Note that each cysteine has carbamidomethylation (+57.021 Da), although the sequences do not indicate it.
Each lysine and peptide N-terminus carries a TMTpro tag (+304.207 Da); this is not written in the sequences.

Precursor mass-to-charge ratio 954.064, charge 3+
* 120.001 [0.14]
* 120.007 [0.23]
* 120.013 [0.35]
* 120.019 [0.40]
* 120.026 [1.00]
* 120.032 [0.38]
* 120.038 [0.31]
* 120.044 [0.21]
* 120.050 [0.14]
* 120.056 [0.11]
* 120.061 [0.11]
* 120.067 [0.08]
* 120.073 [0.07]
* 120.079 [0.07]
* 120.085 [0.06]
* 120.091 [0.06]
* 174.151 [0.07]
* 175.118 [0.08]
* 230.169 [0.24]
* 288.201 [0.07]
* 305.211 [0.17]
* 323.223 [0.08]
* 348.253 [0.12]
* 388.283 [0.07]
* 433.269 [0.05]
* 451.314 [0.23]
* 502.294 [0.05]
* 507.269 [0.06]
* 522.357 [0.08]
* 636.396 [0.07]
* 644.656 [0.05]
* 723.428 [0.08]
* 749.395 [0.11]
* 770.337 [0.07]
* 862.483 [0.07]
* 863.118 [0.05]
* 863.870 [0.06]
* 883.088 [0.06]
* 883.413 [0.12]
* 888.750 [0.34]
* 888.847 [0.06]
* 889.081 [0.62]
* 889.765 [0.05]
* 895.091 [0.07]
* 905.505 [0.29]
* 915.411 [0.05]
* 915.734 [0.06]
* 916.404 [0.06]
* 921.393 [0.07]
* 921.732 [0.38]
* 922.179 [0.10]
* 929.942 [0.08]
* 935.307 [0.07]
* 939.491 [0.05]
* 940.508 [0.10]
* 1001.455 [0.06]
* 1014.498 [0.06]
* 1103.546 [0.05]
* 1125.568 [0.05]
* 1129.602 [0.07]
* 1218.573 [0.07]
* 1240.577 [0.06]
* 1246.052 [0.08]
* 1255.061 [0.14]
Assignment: SDELLGS(+79.97)DDS(+79.97)HDGESESNAK
Probability correct: 90%
Modified residues: phosphorylation on S7 and phosphorylation on S10 | Calculated mass: 2859.1982 Da | Bonds covered: 10 of 19 | Protein: Breast cancer type 1 susceptibility protein (BRCA1, P38398) | Protein positions: 389-408 | Taxon: Homo sapiens | Residues the ladder does not order: S1-D2, E3-L4, G6-H11, G13-E14, S15-E16
Peak labels: 451.314 is y1, 522.357 is y2, 636.396 is y3, 723.428 is y4, 939.491 is y6, 1125.568 is y8, 1240.577 is y9, 507.269 is b2, 749.395 is b4, 862.483 is b5, 1103.546 is b8-98, 1218.573 is b9-98, 921.393 is prec-98^3+, 305.211 is tag ion

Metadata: Species in the dataset: Homo sapiens and Bos taurus. The study develops a post-labelling treatment to reverse over-labelling of serine, threonine and tyrosine residues by NHS-ester isobaric (TMT) reagents, aiming to improve identification and quantitation. A BSA/casein digest was treated with methanol, ammonium hydroxide, hydroxylamine or methylamine, and TMTpro-labelled Expi293 human cell peptides were quenched with Tris, hydroxylamine or methylamine, then pooled and phospho-enriched to test compatibility with phosphopeptides. Sample details: strain: Expi293; material: cell line tryptic peptides; treatment: pooled quench conditions; extract: phosphopeptide enriched (Zr IMAC); pooled channels: Tris, hydroxylamine, methylamine quench. Peptides were generated by digestion with trypsin. Fragment spectra were generated by HCD and measured on Orbitrap Ascend.